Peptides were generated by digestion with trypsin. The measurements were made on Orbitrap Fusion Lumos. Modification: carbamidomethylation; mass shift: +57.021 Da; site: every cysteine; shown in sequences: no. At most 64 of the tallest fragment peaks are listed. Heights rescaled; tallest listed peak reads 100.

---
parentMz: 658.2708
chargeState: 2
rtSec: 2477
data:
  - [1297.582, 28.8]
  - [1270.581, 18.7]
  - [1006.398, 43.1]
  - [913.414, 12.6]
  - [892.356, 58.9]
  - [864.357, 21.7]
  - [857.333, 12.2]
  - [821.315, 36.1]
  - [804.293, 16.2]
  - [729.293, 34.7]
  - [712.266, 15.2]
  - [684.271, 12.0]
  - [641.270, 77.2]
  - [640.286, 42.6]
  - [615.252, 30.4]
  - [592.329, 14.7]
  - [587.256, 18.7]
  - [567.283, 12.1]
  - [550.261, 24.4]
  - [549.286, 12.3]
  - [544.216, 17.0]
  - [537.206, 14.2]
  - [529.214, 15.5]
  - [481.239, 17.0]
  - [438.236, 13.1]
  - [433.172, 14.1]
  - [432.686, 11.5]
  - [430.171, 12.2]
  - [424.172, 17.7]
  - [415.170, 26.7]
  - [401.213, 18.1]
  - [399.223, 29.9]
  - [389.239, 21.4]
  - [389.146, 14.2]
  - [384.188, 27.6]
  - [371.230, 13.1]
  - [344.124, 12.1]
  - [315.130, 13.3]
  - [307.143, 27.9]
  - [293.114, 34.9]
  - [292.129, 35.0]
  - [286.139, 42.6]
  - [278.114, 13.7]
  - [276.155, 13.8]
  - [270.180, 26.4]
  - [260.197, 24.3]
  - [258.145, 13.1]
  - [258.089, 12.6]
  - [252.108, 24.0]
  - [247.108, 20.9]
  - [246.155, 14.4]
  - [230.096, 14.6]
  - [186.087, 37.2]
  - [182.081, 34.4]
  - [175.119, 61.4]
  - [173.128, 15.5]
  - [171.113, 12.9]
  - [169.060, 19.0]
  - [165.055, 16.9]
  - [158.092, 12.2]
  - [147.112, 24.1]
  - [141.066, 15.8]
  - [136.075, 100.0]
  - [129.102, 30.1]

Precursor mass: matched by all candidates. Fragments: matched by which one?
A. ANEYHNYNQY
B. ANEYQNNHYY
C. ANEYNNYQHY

Option: A; peptide: ANEYHNYNQY. Series b and y, matched ions: 7 for A, 3 for B and 3 for C.

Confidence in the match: secure, 99%
Peaks accounted for:
136.075 Y immonium
158.092 a2
169.060 b2-NH3
182.081 y1
186.087 b2
292.129 y2-H2O
293.114 y2-NH3
315.130 b3
415.170 YHN internal
430.171 EYH internal
529.214 HNYN internal
544.216 NEYH internal
587.256 a5
615.252 b5
712.266 b6-NH3
729.293 b6
821.315 y6-NH3
864.357 a7
892.356 b7
1006.398 b8